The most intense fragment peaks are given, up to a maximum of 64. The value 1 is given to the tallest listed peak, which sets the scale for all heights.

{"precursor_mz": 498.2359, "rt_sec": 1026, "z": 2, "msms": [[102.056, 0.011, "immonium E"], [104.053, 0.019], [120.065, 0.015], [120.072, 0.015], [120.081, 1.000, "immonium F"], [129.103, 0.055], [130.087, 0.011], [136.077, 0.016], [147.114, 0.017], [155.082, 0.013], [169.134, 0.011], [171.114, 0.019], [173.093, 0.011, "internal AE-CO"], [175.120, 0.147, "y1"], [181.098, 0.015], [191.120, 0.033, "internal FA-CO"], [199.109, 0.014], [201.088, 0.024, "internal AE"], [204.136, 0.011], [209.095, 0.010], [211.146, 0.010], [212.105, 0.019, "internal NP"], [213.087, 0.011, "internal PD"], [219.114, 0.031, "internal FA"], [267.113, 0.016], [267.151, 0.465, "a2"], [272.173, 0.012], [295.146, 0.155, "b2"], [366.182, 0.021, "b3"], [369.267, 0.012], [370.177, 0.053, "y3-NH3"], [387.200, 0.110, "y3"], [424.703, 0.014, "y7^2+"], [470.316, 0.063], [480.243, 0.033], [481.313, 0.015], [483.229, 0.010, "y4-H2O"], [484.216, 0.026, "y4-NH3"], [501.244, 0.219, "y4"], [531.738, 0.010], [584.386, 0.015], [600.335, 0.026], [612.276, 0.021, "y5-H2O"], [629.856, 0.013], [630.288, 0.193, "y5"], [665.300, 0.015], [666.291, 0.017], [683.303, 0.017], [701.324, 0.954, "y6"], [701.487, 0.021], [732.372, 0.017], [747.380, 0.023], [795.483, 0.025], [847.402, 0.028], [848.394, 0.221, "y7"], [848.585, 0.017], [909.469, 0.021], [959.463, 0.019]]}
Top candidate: FFAENPDR (confidence 0.99)
Modifications: none
Formula: C45H62N12O14
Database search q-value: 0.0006
Protein: DUF2680 domain-containing protein (SAMN02745219_00700, A0A1M6CJ99)
Protein positions: 80-87
Stretches of unproven order: P6-D7

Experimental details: Sample from Desulfofundulus sp. TPOSR. The sample: strain: TPOSR (DSM 110707); genome: GCF_011393055.1; material: cells; treatment: methanol (20 mM) as electron donor; time: mid-exponential phase. The digest was prepared with trypsin. MS/MS on Orbitrap Exploris 480, fragmentation by HCD.